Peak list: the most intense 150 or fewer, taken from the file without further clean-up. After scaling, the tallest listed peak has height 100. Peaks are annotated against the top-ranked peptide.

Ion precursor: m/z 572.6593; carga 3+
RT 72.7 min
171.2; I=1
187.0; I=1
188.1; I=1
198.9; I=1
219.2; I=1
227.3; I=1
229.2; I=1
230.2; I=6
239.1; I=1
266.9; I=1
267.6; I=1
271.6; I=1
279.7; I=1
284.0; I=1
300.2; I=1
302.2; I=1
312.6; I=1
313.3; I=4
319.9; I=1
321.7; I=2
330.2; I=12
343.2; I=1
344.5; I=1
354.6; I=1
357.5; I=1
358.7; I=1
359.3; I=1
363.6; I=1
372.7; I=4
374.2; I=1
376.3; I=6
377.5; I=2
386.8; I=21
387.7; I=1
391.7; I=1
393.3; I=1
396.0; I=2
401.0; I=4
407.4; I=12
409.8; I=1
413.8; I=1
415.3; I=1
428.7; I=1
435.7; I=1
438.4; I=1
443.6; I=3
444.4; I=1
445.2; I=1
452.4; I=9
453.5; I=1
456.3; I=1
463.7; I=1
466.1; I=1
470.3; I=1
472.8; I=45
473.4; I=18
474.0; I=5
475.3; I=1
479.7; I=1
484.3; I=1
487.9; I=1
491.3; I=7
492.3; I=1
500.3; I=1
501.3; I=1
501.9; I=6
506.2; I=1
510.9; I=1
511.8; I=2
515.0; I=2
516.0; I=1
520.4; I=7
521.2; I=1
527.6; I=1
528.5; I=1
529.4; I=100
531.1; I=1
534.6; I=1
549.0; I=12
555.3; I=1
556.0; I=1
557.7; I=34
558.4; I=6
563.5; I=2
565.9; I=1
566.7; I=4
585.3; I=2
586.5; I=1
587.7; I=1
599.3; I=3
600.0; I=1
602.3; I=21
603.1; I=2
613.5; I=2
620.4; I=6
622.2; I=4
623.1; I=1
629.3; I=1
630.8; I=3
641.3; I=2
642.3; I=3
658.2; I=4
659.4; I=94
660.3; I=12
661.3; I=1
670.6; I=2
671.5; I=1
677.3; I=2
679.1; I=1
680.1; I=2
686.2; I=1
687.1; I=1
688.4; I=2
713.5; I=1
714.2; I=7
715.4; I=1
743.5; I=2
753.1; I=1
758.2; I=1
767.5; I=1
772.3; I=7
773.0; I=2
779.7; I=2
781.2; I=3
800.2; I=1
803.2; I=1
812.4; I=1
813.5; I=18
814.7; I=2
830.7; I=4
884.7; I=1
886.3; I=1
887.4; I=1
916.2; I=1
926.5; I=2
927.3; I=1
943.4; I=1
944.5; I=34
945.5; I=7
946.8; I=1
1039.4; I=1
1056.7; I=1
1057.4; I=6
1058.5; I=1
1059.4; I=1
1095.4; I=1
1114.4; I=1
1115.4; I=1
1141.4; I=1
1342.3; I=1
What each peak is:
  376.3 y1+
  491.3 y2+
  602.3 y3+
  659.4 y4+
  330.2 y4++
  772.3 y5+
  386.8 y5++
  452.4 y6++
  501.9 y7++
  630.8 y9++
  813.5 b5+
  407.4 b5++
  944.5 b6+
  472.8 b6++
  529.4 b7++
  557.7 b8++
  613.5 b9++
  642.3 y4-NH3+
  926.5 b6-H2O+
  520.4 b7-H2O++
  549.0 b8-H2O++
  492.3 y2+ isotope
  660.3 y4+ isotope
  814.7 b5+ isotope
  945.5 b6+ isotope
Proposed peptide: [+229.1629]-LIEEVMIGE[-18.0106]DK[+229.1629] (45%); else [+229.1629]-LIEEVMIGED[-18.0106]K[+229.1629] (40%)
The site of the modification is ambiguous.
Precursor neutral mass: 1714.956 Da

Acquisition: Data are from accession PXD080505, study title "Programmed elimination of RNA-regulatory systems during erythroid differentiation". The study covers Homo sapiens and Mus musculus. Sample conditions: material: sorted blood reticulocytes; method: TMT multiplexed, SPS-MS3 with FAIMS; fraction: BPRP fraction 01. The sample was digested using trypsin. Fragmentation used: CID. Fragment m/z values are accurate only to about 0.5.